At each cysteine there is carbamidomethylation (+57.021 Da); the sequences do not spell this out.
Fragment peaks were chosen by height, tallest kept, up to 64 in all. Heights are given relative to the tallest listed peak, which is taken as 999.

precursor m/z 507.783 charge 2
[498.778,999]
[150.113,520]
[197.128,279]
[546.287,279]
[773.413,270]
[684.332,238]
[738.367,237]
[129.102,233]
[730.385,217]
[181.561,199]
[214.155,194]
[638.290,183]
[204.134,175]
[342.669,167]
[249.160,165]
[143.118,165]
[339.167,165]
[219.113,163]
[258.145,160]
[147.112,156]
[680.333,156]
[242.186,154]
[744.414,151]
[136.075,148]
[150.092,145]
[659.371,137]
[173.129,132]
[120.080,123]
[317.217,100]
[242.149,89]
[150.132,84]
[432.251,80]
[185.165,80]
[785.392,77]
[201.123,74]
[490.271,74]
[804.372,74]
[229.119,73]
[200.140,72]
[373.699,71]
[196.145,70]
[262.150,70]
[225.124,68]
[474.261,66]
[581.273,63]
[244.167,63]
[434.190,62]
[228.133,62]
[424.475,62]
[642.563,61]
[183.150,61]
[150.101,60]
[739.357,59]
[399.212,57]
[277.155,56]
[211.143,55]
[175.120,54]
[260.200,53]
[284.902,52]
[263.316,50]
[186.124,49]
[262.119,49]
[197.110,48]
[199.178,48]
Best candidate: QINLNDLGK (confident, 99%)
PTMs: none
Elemental formula: C43H75N13O15
Monoisotopic mass: 1013.5506 Da
Protein match: Prolyl-tRNA synthetase associated domain-containing protein 1 (Prorsd1, Q9D820)
Residues: 70-78
Precursor neutral mass: 1013.551 Da
Order taken from the database: Q1-I2, N5-D6
Interpreted peaks:
[498.778,999] = p-H2O++
[150.113,520] = ?
[197.128,279] = ?
[546.287,279] = y5
[773.413,270] = y7
[684.332,238] = ?
[738.367,237] = ?
[129.102,233] = y1-H2O
[730.385,217] = ?
[181.561,199] = ?
[214.155,194] = a2
[638.290,183] = ?
[204.134,175] = y2
[342.669,167] = ?
[249.160,165] = ?
[143.118,165] = ?
[339.167,165] = b3-NH3
[219.113,163] = ?
[258.145,160] = ?
[147.112,156] = y1
[680.333,156] = b6-H2O
[242.186,154] = ?
[744.414,151] = ?
[136.075,148] = ?
[150.092,145] = ?
[659.371,137] = y6
[173.129,132] = ?
[120.080,123] = ?
[317.217,100] = y3
[242.149,89] = b2
[150.132,84] = ?
[432.251,80] = ?
[185.165,80] = ?
[785.392,77] = ?
[201.123,74] = ?
[490.271,74] = ?
[804.372,74] = ?
[229.119,73] = ?
[200.140,72] = ?
[373.699,71] = ?
[196.145,70] = ?
[262.150,70] = ?
[225.124,68] = b2-NH3
[474.261,66] = ?
[581.273,63] = ?
[244.167,63] = ?
[434.190,62] = ?
[228.133,62] = ?
[424.475,62] = ?
[642.563,61] = ?
[183.150,61] = ?
[150.101,60] = ?
[739.357,59] = ?
[399.212,57] = ?
[277.155,56] = ?
[211.143,55] = ?
[175.120,54] = ?
[260.200,53] = ?
[284.902,52] = ?
[263.316,50] = ?
[186.124,49] = y2-H2O
[262.119,49] = ?
[197.110,48] = ?
[199.178,48] = ?

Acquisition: The specimen is from Mus musculus. Immortalized mouse bone-marrow-derived macrophages were stimulated with hexa-acylated Kdo2-lipid A or tetra-acylated lipid IVa extracellularly, by transfection, or by Pam3CSK4 priming followed by transfection (non-canonical inflammasome stimulation), and profiled by label-free proteomics. These runs are a pilot comparing acyloxyacyl hydrolase (AOAH) knockout and wild-type macrophages under double stimulation with Kdo2-lipid A. Sample conditions: strain: immortalized bone-marrow-derived macrophages (iBMDM); material: cells; genotype: wild type; treatment: Pam3CSK4 priming then transfected Kdo2-lipid A (double stimulation); time: 6 h priming then 24 h transfection. Cleaved with trypsin. For these measurements the instrument was LTQ Orbitrap Elite and fragmentation was done by HCD.